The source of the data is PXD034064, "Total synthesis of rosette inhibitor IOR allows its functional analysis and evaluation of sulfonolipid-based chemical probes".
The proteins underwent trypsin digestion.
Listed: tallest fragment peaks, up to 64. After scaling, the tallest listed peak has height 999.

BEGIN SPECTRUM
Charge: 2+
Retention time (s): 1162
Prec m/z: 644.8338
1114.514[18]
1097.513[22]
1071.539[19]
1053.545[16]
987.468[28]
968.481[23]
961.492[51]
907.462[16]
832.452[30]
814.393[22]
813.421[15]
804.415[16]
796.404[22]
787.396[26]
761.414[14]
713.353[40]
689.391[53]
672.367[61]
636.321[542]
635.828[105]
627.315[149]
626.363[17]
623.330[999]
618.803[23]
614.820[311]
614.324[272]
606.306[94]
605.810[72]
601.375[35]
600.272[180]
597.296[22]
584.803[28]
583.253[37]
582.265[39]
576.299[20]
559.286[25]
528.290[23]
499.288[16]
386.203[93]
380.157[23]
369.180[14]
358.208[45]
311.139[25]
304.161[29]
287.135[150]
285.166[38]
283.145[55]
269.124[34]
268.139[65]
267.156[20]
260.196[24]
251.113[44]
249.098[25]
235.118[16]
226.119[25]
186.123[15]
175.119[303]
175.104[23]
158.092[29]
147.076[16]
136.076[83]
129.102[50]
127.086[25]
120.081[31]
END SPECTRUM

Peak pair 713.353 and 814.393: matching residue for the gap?
The two peaks differ by 101.040; this matches threonine (T), residue mass 101.048.

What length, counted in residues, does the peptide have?
10 residues long.

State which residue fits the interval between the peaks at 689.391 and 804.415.
The observed gap, 115.024, agrees with the residue mass of aspartate (D), 115.027.

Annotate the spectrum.
- 175.12: y1
- 304.16: y2
- 576.30: y4
- 689.39: y5
- 804.42: y6
- 285.17: b2
- 600.27: b5
- 713.35: b6
- 814.39: b7
- 158.09: y1-NH3
- 287.14: y2-NH3
- 559.29: y4-NH3
- 672.37: y5-NH3
- 787.40: y6-NH3
- 987.47: y8-NH3
- 267.16: b2-H2O
- 268.14: b2-NH3
- 582.27: b5-H2O
- 583.25: b5-NH3
- 796.40: b7-H2O
- 968.48: b8-NH3
- 1097.51: b9-NH3
- 635.83: precursor-H2O++
- 636.32: precursor-NH3++

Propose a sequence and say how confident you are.
1) QREADITK(+43.01)ER: 90%

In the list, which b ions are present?
b2, b5, b6 and b7.

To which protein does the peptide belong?
T-complex protein 1 subunit alpha (PTSG_11083, F2US33, Salpingoeca rosetta), residues 268 to 277.

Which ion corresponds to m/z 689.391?
mz=689.391; ion=y5; description=the last 5 residues (ITKER), charge 1+